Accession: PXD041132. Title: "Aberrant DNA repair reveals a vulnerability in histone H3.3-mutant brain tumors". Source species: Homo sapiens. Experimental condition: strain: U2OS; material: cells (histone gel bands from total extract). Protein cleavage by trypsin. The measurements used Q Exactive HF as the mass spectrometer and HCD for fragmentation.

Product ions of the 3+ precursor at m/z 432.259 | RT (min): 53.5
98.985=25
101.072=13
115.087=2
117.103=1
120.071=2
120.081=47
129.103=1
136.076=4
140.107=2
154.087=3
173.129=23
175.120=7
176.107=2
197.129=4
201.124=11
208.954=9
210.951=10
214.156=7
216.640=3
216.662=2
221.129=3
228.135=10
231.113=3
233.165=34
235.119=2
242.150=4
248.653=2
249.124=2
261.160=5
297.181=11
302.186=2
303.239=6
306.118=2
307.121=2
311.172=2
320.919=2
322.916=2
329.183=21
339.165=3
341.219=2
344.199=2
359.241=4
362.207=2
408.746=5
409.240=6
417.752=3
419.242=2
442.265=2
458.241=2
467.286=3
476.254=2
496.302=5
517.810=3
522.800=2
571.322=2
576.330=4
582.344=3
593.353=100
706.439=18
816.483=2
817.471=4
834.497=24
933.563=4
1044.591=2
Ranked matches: {"LFTVQIPHK[Propionyl]R": "90%"}
Modifications: propionylation on K9; Intensity explained: 80%; Bond coverage: 8 of 9; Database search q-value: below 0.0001; Taxon: Homo sapiens; Observed mass: 1293.755 Da; Residues the ladder does not order: L1-F2
Explained peaks: 101.072 = Imm-Q; 120.081 = Imm-F; 173.129 = int. TV-CO; 175.120 = y1; 201.124 = int. TV; 214.156 = int. QI-CO; 221.129 = int. FT-CO; 228.135 = int. VQ; 231.113 = int. FT-H2O; 233.165 = a2; 235.119 = int. PH; 242.150 = int. QI; 248.653 = y3++; 249.124 = int. FT; 261.160 = b2; 297.181 = y4++; 311.172 = int. TVQ-H2O; 329.183 = int. TVQ; 341.219 = int. VQI; 344.199 = b3-H2O; 359.241 = y2; 362.207 = b3; 409.240 = y6-NH3++; 417.752 = y6++; 419.242 = int. PHK[Propionyl]; 442.265 = int. TVQI; 467.286 = y7++; 476.254 = int. FTVQ; 496.302 = y3; 517.810 = y8++; 571.322 = b5-H2O; 576.330 = y4-NH3; 582.344 = y9-H2O++; 593.353 = y4; 706.439 = y5; 817.471 = y6-NH3; 834.497 = y6; 933.563 = y7